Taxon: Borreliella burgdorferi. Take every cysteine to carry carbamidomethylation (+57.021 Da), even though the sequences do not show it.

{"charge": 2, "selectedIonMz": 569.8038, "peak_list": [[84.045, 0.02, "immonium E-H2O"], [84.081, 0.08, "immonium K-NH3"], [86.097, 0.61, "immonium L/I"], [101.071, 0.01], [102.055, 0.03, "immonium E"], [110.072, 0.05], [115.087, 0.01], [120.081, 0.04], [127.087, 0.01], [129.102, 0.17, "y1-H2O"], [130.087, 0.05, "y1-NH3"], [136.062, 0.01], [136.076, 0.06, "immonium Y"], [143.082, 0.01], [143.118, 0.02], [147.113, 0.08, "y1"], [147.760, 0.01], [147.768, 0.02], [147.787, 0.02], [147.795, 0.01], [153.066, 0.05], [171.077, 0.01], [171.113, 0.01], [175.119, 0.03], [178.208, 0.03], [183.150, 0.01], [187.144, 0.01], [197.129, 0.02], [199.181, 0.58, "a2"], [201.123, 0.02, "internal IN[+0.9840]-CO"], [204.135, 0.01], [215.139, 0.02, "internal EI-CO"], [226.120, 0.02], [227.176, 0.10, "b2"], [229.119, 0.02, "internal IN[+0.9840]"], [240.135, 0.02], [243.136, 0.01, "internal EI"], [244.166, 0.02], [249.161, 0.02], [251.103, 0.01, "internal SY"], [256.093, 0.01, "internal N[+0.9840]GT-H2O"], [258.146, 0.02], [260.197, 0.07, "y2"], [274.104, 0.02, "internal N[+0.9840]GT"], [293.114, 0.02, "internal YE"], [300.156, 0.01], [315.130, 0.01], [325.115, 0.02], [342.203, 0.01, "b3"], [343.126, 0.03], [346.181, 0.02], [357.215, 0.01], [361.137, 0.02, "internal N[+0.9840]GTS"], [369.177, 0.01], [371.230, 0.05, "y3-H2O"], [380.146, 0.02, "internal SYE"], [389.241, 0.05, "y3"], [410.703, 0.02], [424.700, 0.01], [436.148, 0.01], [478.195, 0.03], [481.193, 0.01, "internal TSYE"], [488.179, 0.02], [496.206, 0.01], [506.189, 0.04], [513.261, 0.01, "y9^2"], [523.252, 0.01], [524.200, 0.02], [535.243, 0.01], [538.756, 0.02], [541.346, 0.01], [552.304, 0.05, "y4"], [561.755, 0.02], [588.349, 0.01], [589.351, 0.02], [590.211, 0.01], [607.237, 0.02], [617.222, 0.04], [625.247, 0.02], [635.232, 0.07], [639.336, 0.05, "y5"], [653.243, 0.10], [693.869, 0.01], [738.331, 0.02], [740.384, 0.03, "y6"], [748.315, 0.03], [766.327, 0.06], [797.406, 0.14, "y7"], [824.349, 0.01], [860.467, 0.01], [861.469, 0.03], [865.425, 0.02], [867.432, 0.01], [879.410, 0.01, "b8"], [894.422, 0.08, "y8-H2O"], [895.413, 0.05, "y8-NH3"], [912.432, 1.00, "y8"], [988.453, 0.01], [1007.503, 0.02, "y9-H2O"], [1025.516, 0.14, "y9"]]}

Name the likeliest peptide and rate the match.
IIN[+0.9840]GTSYEIK (99%)

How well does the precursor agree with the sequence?
Theoretical m/z = 569.8032, thus error = +1.1 ppm.

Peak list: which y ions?
y1, y2, y3, y4, y5, y6, y7, y8 and y9.

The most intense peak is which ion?
m/z 912.432 corresponds to y8, i.e. the last 8 residues (NGTSYEIK), charge 1+.

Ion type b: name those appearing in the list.
b2, b3 and b8.